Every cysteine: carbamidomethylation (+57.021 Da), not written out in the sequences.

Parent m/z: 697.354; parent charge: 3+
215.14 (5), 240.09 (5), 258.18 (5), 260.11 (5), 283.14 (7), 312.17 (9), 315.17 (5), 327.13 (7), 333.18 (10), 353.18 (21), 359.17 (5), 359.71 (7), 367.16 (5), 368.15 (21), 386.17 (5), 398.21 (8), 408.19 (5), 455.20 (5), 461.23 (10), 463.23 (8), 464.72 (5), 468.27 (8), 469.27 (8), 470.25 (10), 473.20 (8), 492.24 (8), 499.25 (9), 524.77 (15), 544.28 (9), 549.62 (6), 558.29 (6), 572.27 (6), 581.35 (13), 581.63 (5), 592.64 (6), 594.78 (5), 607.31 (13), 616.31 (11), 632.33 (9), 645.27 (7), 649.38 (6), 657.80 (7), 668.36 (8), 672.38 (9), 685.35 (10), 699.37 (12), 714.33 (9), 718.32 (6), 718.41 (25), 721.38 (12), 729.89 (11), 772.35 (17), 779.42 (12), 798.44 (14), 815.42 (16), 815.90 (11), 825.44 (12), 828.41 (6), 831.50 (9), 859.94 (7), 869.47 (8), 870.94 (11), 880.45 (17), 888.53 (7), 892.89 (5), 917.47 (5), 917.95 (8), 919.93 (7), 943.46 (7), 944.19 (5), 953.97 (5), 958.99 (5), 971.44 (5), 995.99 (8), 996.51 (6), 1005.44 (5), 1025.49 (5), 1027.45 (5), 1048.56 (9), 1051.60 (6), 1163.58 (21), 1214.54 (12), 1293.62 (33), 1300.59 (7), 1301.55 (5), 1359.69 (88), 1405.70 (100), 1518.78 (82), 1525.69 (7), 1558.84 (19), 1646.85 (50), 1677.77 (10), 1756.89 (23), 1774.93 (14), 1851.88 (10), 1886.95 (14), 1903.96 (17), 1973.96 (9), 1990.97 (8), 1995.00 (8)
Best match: VSEQQLLEDCGIHLGVHR - firm, 99%
PTMs: only the fixed ones | Formula: C88H144N28O29S | Intensity explained: 43% | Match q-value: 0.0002 | Species: Homo sapiens | Observed mass: 2089.040 Da
Fragment assignments: y2 = 312.17; y6^2+ = 359.71; internal-EQQ = 386.17; y4 = 468.27; internal-SEQQ = 473.20; y9^2+ = 524.77; b5 = 572.27; y5 = 581.35; b6 = 685.35; y6 = 718.41; b7 = 798.44; y14-NH3^2+ = 815.42; y7 = 831.50; y8 = 888.53; y16-H2O^2+ = 943.46; y17^2+ = 995.99; b9-NH3 = 1025.49; y9 = 1048.56; y10 = 1163.58; y12 = 1405.70; y13 = 1518.78; y14 = 1646.85; y15-H2O = 1756.89; y15 = 1774.93; y16-NH3 = 1886.95; y16 = 1903.96; y17-NH3 = 1973.96; y17 = 1990.97

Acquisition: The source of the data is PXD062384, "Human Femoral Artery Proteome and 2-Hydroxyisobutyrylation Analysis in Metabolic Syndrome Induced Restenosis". Sample origin: Homo sapiens. Enzyme: trypsin. Instrument | timsTOF Pro. The software merged each recognised isotope cluster into one peak at charge 1.